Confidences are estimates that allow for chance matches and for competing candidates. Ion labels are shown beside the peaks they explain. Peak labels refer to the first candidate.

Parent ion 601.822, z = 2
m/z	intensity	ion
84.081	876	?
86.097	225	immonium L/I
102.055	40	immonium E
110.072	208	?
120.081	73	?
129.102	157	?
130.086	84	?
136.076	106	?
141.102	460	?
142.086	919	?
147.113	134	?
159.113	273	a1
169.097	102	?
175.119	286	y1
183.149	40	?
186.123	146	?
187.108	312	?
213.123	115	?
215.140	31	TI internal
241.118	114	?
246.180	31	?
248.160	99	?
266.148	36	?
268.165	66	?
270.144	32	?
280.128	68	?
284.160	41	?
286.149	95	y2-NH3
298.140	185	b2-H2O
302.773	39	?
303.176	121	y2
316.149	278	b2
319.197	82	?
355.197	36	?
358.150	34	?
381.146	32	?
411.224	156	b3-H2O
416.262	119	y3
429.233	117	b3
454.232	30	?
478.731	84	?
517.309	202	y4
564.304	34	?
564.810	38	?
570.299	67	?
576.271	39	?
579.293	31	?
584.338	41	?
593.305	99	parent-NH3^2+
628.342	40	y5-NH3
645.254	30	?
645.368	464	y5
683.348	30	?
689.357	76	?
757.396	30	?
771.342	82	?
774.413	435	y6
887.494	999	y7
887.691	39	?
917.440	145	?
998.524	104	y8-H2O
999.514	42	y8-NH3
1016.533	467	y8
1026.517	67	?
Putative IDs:
1. K(cm)ELEQTIQR (75%)
Precursor neutral mass: 1201.629 Da

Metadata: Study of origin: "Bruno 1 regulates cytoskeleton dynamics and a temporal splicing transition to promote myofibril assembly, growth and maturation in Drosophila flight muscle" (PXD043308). The sample is from Drosophila melanogaster. Experimental condition: material: flight muscle. The sample was digested using trypsin. Spectra from Q Exactive HF, fragmentation method HCD.